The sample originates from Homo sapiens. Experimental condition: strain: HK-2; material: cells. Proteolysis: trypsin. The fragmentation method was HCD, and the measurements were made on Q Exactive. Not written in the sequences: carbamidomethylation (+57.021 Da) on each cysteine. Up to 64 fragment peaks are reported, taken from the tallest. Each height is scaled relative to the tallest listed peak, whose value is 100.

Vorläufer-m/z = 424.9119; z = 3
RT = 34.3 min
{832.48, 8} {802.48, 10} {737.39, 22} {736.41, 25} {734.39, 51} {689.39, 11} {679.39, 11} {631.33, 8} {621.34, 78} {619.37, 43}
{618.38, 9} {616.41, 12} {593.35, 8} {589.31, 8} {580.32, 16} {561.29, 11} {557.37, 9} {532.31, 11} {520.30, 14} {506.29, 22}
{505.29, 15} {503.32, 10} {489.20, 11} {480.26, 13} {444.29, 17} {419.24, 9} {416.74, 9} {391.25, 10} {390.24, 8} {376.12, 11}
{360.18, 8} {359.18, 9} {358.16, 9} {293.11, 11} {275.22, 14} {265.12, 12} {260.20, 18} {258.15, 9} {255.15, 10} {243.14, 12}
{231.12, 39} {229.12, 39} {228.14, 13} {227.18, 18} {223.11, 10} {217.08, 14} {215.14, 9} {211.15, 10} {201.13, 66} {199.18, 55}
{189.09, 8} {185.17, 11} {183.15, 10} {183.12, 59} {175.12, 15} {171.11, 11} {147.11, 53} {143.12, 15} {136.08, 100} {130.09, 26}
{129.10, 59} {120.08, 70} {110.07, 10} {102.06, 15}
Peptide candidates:
- LDLELKGDIEK - confident, 99%
Modifications: none | Precursor mass error: +13.0 ppm | Matched intensity: 23% | Protein: Annexin A1 (ANXA1, P04083) | Cleavage: one end was not made by the enzyme | Residues whose order the peaks leave open: L3-E4, G7-E10
Matched peaks: {"y1": 147.11, "y5": 561.29, "y6": 689.39, "y7": 802.48, "y10(2+)": 580.32, "b2": 229.12, "y1-H2O": 129.10, "y1-NH3": 130.09, "y2-H2O": 258.15, "a2": 201.13, "imm. E": 102.06}